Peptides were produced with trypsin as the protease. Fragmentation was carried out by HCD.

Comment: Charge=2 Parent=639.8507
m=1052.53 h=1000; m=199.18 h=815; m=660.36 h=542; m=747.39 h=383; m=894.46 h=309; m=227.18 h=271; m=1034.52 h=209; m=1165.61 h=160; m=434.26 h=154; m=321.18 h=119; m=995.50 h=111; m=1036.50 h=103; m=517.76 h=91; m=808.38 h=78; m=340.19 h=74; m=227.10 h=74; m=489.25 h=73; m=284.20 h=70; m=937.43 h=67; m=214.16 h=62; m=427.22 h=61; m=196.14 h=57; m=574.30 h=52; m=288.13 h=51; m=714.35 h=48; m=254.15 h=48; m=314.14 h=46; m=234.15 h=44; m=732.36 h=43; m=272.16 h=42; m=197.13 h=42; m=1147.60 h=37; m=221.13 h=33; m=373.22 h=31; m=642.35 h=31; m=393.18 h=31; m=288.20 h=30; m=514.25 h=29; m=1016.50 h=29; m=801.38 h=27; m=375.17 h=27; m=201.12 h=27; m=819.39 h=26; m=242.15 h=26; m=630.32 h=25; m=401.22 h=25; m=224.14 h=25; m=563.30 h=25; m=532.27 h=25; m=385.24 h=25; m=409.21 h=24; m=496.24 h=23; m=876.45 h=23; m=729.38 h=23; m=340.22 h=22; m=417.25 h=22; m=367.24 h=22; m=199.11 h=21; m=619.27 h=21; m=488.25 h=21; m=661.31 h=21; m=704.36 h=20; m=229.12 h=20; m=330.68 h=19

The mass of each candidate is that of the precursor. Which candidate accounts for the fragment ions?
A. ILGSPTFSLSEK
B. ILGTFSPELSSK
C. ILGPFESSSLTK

B fits best. The b and y ion matches total 6 for A, 14 for B and 5 for C.

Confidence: 99%
Assigned peaks:
  1052.53 y10
  199.18 a2
  660.36 y6
  747.39 y7
  894.46 y8
  227.18 b2
  1034.52 y10-H2O
  1165.61 y11
  434.26 y4
  321.18 y3
  995.50 y9
  517.76 y10-H2O++
  340.19 int PEL
  227.10 int PE
  489.25 y9-H2O++
  284.20 b3
  427.22 int SPEL
  574.30 y11-H2O++
  254.15 int LGT-H2O
  314.14 int SPE
  234.15 y2
  272.16 int LGT
  1147.60 y11-H2O
  642.35 y6-H2O
  393.18 int GTFS
  514.25 int PELSS
  201.12 int LS
  563.30 y5
  385.24 b4
  876.45 y8-H2O
  729.38 y7-H2O
  367.24 b4-H2O
  199.11 int PE-CO
  330.68 y6++
Likely interfering peptide: QIVEFEDELR, 2+, precursor 639.32. Ions: b2 242.15, y2 288.20, y3 417.25, y4 532.27, y5 661.31, y6 808.38, y7 937.43, y8 1036.50